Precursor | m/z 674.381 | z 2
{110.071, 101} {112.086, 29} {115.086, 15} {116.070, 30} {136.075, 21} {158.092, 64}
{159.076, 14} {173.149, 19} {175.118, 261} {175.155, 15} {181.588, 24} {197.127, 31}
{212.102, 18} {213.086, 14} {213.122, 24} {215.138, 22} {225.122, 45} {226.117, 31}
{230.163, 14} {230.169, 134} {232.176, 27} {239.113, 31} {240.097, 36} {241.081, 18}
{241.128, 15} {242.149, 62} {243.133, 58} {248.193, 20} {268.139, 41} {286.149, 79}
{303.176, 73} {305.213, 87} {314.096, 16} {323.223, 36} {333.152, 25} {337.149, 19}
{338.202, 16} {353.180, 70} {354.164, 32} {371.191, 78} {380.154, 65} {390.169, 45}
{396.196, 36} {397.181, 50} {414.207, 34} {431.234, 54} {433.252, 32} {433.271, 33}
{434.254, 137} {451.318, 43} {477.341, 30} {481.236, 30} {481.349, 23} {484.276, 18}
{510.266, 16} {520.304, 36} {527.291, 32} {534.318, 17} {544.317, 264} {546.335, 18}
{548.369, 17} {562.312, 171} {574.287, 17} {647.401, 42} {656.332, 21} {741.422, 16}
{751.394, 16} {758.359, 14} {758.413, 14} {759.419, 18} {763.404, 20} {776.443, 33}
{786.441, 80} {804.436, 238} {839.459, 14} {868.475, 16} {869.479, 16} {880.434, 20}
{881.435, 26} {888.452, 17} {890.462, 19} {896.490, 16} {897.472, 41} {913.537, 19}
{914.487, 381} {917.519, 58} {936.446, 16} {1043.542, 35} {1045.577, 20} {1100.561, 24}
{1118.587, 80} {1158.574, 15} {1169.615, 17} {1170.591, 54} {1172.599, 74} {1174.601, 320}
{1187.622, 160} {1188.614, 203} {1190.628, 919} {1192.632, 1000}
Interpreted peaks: 175.118 y1+ +R; 303.176 y2+ +Q; 431.234 y3+ +Q; 544.317 y4+ +L; 786.441 y6+ +LE; 434.254 b1+ +[+304.2071]-E; 562.312 b2+ +Q; 804.436 b4+ +LE; 917.519 b5+ +L; 1045.577 b6+ +Q; 158.092 y1-NH3+; 286.149 y2-NH3+; 414.207 y3-NH3+; 527.291 y4-NH3+; 656.332 y5-NH3+; 896.490 y7-H2O+; 897.472 y7-NH3+; 534.318 a2+; 647.401 a3+; 776.443 a4+; 353.180 internal QLE-H2O; 371.191 internal QLE; 484.276 internal QLEL; 112.086 imm(R-NH3); 305.213 tag ion
Candidate: [+304.2071]-EQLELQQR - 0.99
Mods: a TMTpro tag on the N-terminus; Formula: C51[13C]7H99N15[15N]2O19; Calculated mass: 1346.7479 Da; Bond coverage: 6 of 7; Neutral mass: 1346.747 Da

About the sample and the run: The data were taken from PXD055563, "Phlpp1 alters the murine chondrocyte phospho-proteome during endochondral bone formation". The analysed material came from Mus musculus. Conditions of this sample: material: chondrocytes; extract: total protein (unenriched); fraction: 04. For digestion, trypsin was used. Instrument of acquisition: Orbitrap Fusion Lumos.